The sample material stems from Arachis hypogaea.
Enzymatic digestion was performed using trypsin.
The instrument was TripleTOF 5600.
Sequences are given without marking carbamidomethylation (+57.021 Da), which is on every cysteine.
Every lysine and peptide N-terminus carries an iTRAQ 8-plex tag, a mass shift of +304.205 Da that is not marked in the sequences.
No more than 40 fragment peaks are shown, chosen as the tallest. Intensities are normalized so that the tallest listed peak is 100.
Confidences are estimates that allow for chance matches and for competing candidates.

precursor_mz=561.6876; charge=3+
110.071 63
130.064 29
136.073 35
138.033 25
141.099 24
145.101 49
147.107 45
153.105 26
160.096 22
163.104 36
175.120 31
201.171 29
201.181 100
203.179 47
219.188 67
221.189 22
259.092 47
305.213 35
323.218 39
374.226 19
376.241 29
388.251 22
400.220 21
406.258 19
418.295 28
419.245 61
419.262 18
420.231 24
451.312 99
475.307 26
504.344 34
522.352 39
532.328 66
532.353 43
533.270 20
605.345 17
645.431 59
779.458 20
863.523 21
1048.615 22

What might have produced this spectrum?
1) NLLFAGGALAK [99%]

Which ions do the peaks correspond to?
451.312 y1; 645.431 b3; 522.352 y2; 305.213 cleaved tag; 504.344 a2; 1048.615 b8; 863.523 b5; 419.262 b1

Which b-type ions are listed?
b1, b3, b5 and b8.

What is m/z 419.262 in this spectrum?
Assignment for m/z 419.262: b1, i.e. the first residue (N), charge 1+.